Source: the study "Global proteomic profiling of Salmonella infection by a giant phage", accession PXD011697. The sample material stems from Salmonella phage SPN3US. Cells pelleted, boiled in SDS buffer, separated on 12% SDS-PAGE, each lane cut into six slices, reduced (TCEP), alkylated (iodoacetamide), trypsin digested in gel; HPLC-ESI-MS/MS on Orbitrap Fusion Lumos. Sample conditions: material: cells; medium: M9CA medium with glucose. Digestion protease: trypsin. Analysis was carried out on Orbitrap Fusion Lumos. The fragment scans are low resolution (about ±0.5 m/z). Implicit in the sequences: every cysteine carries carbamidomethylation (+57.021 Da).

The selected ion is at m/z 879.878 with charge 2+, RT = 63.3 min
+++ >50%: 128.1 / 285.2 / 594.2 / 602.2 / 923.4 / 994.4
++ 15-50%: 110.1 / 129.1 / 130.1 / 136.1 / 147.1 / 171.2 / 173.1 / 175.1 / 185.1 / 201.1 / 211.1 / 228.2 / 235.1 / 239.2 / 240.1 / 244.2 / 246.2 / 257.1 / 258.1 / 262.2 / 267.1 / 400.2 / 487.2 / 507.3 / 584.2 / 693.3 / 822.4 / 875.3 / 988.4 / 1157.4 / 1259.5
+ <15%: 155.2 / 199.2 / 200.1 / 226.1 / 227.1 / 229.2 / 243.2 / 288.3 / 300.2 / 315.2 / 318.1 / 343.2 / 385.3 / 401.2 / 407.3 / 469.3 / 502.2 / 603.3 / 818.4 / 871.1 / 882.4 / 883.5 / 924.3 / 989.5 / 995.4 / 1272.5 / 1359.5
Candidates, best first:
- (+42.01)-IEDSDYATEVSNMSR (0.85)
- another sequence or form (0.15)
Modified residues: acetylation on the N-terminus | Calculated monoisotopic mass: 1757.7414 Da | Observed mass: 1757.741 Da
Fragment annotation:
a1: 128.1
b5: 602.2
y9: 994.4
y8: 923.4
y5: 594.2
b2: 285.2
a2: 257.1
b3: 400.2
y1: 175.1
b2-H2O: 267.1
y6: 693.3
y10: 1157.4
y7: 822.4
b5-H2O: 584.2
Y immonium: 136.1
b4: 487.2
y2-H2O: 244.2
y4: 507.3
y2: 262.2
b3 13C: 401.2
y9 13C: 995.4
b5 13C: 603.3
p-H2O^2: 871.1
y8 13C: 924.3
b4-H2O: 469.3
b7-H2O: 818.4
y12: 1359.5
y11: 1272.5